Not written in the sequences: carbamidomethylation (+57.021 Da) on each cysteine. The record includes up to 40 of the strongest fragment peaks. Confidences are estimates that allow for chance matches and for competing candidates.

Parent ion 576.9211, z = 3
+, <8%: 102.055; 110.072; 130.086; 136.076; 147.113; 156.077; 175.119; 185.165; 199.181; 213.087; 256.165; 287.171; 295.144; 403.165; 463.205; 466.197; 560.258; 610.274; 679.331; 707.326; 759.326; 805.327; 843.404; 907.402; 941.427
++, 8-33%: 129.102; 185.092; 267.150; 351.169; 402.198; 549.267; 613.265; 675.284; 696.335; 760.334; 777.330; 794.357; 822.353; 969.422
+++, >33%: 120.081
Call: DPPHNNFFFFDGM(+15.99)K, firm
PTMs: oxidation on M13
Monoisotopic mass: 1727.7402 Da
Precursor mass error: +0.7 ppm
Bond coverage: 8 of 13
From protein: SUMO-activating enzyme subunit 1 (SAE1, Q9UBE0)
Measured neutral mass: 1727.741 Da
Stretches of unproven order: D1-P2, P3-N6, G12-M13
Peak labels: 110.072 = H immonium, 120.081 = F immonium, 129.102 = y1-H2O, 130.086 = y1-NH3, 147.113 = y1, 185.092 = a2, 213.087 = b2, 267.150 = internal FF-CO, 287.171 = y3-CH4SO, 295.144 = internal FF, 351.169 = y3, 402.198 = y4-CH4SO, 403.165 = b7-NH3(2+), 463.205 = internal PHNN, 466.197 = y4, 549.267 = y5-CH4SO, 560.258 = internal PPHNN, 610.274 = internal PHNNF, 613.265 = y5, 675.284 = b6, 696.335 = y6-CH4SO, 707.326 = internal PPHNNF, 760.334 = y6, 794.357 = a7, 805.327 = b7-NH3, 822.353 = b7, 843.404 = y7-CH4SO, 907.402 = y7, 941.427 = a8, 969.422 = b8

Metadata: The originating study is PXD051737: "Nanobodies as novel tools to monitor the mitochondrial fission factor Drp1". Organism: Homo sapiens. Sample details: strain: HEK293; material: cell lysate pull-down (bound fraction); extract: nanotrap immunoprecipitation. For digestion, trypsin was used. Analysis was carried out on Q Exactive HF. Multiply charged fragments may be listed at their singly charged m/z, since the data were charge-deconvoluted.